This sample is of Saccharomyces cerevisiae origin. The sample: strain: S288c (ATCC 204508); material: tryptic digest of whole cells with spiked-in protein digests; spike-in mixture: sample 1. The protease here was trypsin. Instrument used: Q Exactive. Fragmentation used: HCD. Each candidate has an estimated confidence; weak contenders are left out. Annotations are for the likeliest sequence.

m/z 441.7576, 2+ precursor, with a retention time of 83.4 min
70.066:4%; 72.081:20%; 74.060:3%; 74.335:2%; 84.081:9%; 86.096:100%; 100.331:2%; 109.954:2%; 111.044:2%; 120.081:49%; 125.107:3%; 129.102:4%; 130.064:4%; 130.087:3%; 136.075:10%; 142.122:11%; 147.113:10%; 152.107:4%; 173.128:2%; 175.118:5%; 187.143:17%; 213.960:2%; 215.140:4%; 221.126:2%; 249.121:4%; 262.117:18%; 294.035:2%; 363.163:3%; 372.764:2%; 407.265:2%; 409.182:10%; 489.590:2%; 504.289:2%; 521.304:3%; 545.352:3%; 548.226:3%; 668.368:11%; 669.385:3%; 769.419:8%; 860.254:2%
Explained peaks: {"147.11": "y1 +K", "407.27": "y3 +FL", "521.30": "y4 +N", "668.37": "y5 +F", "769.42": "y6 +T", "215.14": "b2 +LT", "129.10": "y1-H2O", "130.09": "y1-NH3", "504.29": "y4-NH3", "187.14": "a2", "221.13": "int TF-CO", "249.12": "int TF", "262.12": "int FN", "363.16": "int TFN", "74.06": "Imm-T", "84.08": "Imm-K-NH3", "86.10": "Imm-L/I", "120.08": "Imm-F"}
Potential peptides: {"LTFNFLK": "98%"}
Formula: C44H67N9O10
Calculated monoisotopic mass: 881.5011 Da
Mass error: -0.5 ppm
Matched intensity: 72%
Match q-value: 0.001
From protein: Uncharacterized protein YKL075C (YKL075C, P36083)
Species: Saccharomyces cerevisiae